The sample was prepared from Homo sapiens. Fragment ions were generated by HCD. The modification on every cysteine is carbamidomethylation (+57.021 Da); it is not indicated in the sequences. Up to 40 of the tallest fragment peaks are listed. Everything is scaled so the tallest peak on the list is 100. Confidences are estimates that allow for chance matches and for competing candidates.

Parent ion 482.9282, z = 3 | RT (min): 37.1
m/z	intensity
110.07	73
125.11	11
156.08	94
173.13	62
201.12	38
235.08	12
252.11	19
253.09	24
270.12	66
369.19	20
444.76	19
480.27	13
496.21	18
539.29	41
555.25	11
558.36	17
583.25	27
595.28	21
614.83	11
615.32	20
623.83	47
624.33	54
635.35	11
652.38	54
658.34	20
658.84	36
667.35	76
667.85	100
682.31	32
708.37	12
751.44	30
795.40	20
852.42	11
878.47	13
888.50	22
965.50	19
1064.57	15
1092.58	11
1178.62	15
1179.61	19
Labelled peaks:
110.07: H immonium
156.08: y1
173.13: a2
201.12: b2
252.11: y2-H2O
253.09: y2-NH3
270.12: y2
369.19: y3
444.76: y8^2+
480.27: y9^2+
539.29: y5
614.83: y12-H2O^2+
615.32: y12-NH3^2+
623.83: y12^2+
624.33: y12^2+ isotope
635.35: y6-NH3
652.38: y6
658.34: y13-H2O^2+
658.84: y13-NH3^2+
667.35: y13^2+
667.85: y13^2+ isotope
751.44: y7
795.40: b8
888.50: y8
965.50: b10
ID: LSGTEAHVLGLVNH
Certainty: confident
Modifications: none
Formula: C63H103N19O20
Precursor error: +0.1 ppm
Matched intensity: 80%
Protein: Enoyl-CoA hydratase domain-containing protein 2, mitochondrial (ECHDC2, Q86YB7)
Protein positions: 196-209